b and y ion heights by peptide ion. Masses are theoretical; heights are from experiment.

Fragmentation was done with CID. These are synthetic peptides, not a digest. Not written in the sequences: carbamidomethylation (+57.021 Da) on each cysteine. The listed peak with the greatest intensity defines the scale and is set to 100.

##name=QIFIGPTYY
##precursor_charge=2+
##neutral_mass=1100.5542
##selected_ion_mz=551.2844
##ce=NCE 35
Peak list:
182.081	34 y1
242.150	4 b2
345.145	26 y2
389.218	19 b3
502.302	37 b4
543.245	50 y4
559.324	4 b5
600.266	46 y5
656.377	1 b6
713.350	27 y6
757.424	35 b7
860.419	1 y7
920.488	100 b8
973.503	1 y8
//

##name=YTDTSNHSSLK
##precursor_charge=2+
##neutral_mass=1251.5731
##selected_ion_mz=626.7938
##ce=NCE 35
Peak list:
260.197	10 y2
265.118	26 b2
286.164	2 y5++
343.185	1 y6++
347.229	19 y3
380.145	15 b3
386.701	3 y7++
434.261	36 y4
437.225	27 y8++
481.193	13 b4
494.738	100 y9++
497.199	8 b9++
545.262	84 y10++
553.741	15 b10++
568.225	6 b5
571.320	20 y5
682.268	1 b6
685.363	26 y6
772.395	56 y7
819.327	22 b7
873.442	55 y8
906.359	16 b8
988.469	82 y9
993.391	17 b9
1089.517	15 y10
1106.475	33 b10
//

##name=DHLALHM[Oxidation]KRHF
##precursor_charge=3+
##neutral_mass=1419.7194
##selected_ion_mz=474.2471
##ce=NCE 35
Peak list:
166.086	8 y1
183.592	1 b3++
219.111	1 b4++
230.127	1 y3++
253.093	56 b2
294.174	2 y4++
303.145	4 y2
344.182	7 b6++
366.177	18 b3
367.692	16 y5++
417.700	6 b7++
436.221	95 y6++
437.214	11 b4
459.246	13 y3
481.747	1 b8++
492.763	12 y7++
528.282	42 y8++
550.298	9 b5
559.798	3 b9++
584.824	100 y9++
587.341	12 y4
628.327	19 b10++
653.354	1 y10++
687.357	4 b6
734.377	6 y5
834.393	1 b7
871.436	1 y6
962.488	1 b8
984.520	1 y7
1055.557	1 y8
1118.589	1 b9
//

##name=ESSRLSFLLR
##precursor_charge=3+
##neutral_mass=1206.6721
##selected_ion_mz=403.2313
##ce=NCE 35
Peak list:
144.605	1 y2++
175.119	18 y1
201.147	10 y3++
217.082	1 b2
230.611	1 b4++
274.681	41 y4++
287.153	1 b5++
288.203	42 y2
318.197	6 y5++
330.669	1 b6++
374.739	2 y6++
401.287	1 y3
404.203	1 b7++
460.745	1 b8++
496.306	4 y8++
517.287	1 b9++
539.822	1 y9++
548.355	100 y4
573.299	1 b5
635.388	12 y5
660.331	1 b6
748.472	1 y6
807.400	1 b7
904.573	1 y7
920.484	1 b8
//

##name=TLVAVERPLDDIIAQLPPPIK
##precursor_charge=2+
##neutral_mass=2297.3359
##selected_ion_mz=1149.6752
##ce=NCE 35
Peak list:
357.250	3 y3
385.245	1 b4
454.302	13 y4
545.355	1 y10++
551.355	52 y5
613.356	1 b6
661.869	3 b12++
664.439	5 y6
716.924	1 y13++
718.411	1 b13++
753.930	2 b14++
769.457	7 b7
792.498	3 y7
843.501	12 y15++
863.535	5 y8
866.509	1 b8
874.501	4 b16++
923.028	1 b17++
971.554	1 b18++
976.619	2 y9
979.594	2 b9
993.075	1 y18++
1020.080	1 b19++
1076.622	1 b20++
1089.703	15 y10
1094.620	58 b10
1099.151	1 y20++
1204.730	35 y11
1209.647	26 b11
1319.757	2 y12
1322.731	7 b12
1435.816	7 b13
1506.853	4 b14
1529.894	6 y14
1685.995	1 y15
1747.995	100 b16
1845.048	5 b17
1914.106	1 y17
//

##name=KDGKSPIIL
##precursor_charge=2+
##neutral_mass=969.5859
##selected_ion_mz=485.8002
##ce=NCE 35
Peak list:
215.126	1 b4++
244.129	2 b2
245.186	14 y2
301.151	1 b3
307.169	1 b6++
358.270	1 y3
363.711	9 b7++
364.239	9 y7++
420.253	100 b8++
429.246	15 b4
455.323	5 y4
516.278	2 b5
542.355	4 y5
613.330	1 b6
670.450	1 y6
726.414	27 b7
727.471	16 y7
839.499	6 b8
842.498	29 y8
//

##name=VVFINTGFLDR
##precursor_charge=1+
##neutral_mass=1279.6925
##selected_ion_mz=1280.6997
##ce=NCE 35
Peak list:
403.230	32 y3
459.297	18 b4
550.298	37 y4
573.340	24 b5
607.320	90 y5
674.387	22 b6
708.367	100 y6
731.409	20 b7
822.410	53 y7
878.477	36 b8
935.495	77 y8
991.561	26 b9
1082.563	71 y9
1106.588	62 b10
1181.631	21 y10
//

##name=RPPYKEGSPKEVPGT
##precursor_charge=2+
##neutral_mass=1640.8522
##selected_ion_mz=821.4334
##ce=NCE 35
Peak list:
254.161	1 b2
274.140	4 y3
351.214	1 b3
373.208	2 y4
436.230	1 y9++
458.238	1 b8++
502.251	1 y5
506.764	1 b9++
514.277	1 b4
564.798	1 y11++
570.812	5 b10++
630.346	1 y6
635.333	4 b11++
642.372	2 b5
646.330	1 y12++
684.867	100 b12++
694.856	1 y13++
727.398	3 y7
733.394	7 b13++
743.383	1 y14++
761.904	8 b14++
771.415	4 b6
814.430	1 y8
828.436	1 b7
871.452	1 y9
915.468	3 b8
1000.495	1 y10
1012.521	1 b9
1128.589	1 y11
1140.616	4 b10
1269.659	5 b11
1291.653	1 y12
1368.727	23 b12
1388.706	2 y13
1485.758	1 y14
//

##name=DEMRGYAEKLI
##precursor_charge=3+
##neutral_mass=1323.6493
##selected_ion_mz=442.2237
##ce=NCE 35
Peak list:
132.102	4 y1
187.144	2 y3++
245.077	19 b2
245.186	19 y2
251.665	1 y4++
266.613	2 b4++
287.184	7 y5++
295.124	1 b5++
368.716	4 y6++
373.281	4 y3
376.117	3 b3
376.655	13 b6++
397.226	4 y7++
412.174	8 b7++
475.277	9 y8++
476.695	2 b8++
502.324	15 y4
532.218	6 b4
540.743	100 b9++
540.797	100 y9++
573.361	22 y5
589.240	5 b5
597.285	22 b10++
605.318	7 y10++
736.424	1 y6
752.303	6 b6
793.445	1 y7
823.340	1 b7
949.547	1 y8
952.383	1 b8
1080.478	1 b9
1080.587	1 y9
//

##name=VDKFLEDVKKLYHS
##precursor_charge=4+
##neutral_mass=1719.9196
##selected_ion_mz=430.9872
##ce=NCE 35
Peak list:
172.102	1 b3++
215.103	2 b2
216.455	1 y5+++
243.109	1 y2
259.154	1 y6+++
260.132	1 y4++
292.176	6 y7+++
302.179	1 b5++
324.179	1 y5++
330.519	3 y8+++
343.198	1 b3
366.700	1 b6++
373.533	1 y9+++
388.227	3 y6++
401.564	2 b10+++
406.172	2 y3
411.228	2 y10+++
424.213	3 b7++
437.761	13 y7++
439.259	1 b11+++
460.250	1 y11+++
490.266	1 b4
493.613	1 b12+++
495.274	7 y8++
502.949	21 y12+++
519.256	2 y4
537.795	1 b9++
539.300	8 b13+++
541.291	100 y13+++
559.796	9 y9++
603.350	1 b5
616.338	4 y10++
647.351	3 y5
658.385	1 b11++
689.872	12 y11++
732.393	1 b6
775.446	1 y6
847.420	2 b7
874.515	1 y7
946.488	1 b8
989.541	1 y8
1074.583	1 b9
//

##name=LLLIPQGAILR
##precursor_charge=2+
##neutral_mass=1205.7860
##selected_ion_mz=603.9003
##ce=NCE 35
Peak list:
175.119	1 y1
227.175	9 b2
288.203	1 y2
329.206	1 y6++
340.259	28 b3
377.732	7 y7++
401.287	1 y3
434.274	3 y8++
453.344	31 b4
472.324	1 y4
490.816	3 y9++
529.346	1 y5
547.358	1 y10++
550.396	1 b5
657.404	1 y6
678.455	1 b6
735.476	1 b7
754.457	100 y7
806.513	2 b8
867.541	9 y8
919.598	1 b9
980.625	13 y9
1032.682	1 b10
1093.709	1 y10
//

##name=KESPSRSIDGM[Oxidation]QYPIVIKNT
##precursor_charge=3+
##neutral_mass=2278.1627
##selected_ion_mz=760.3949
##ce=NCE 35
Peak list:
234.108	2 y2
238.147	1 y4++
258.145	2 b2
265.134	1 b5++
287.682	1 y5++
343.185	1 b6++
344.224	1 y6++
345.177	3 b3
362.203	10 y3
392.750	1 y7++
442.230	1 b4
443.243	1 b8++
475.287	6 y4
500.757	15 b9++
529.262	2 b5
529.267	2 b10++
538.311	1 y9++
574.356	5 y5
602.785	4 b11++
611.829	1 y10++
640.339	1 y11++
666.814	8 b12++
685.363	3 b6
687.440	5 y6
748.346	48 b13++
754.395	1 y13++
772.395	1 b7
784.493	19 y7
796.872	3 b14++
797.911	2 y14++
853.414	23 b15++
875.961	2 y15++
885.479	3 b8
902.949	52 b16++
919.477	2 y16++
947.556	3 y8
959.491	100 b17++
968.004	13 y17++
1000.506	5 b9
1011.520	22 y18++
1023.538	44 b18++
1057.527	1 b10
1075.615	4 y9
1076.041	39 y19++
1204.563	1 b11
1222.650	1 y10
1279.672	9 y11
1332.621	1 b12
1394.698	1 y12
1495.685	2 b13
1804.890	1 b16
//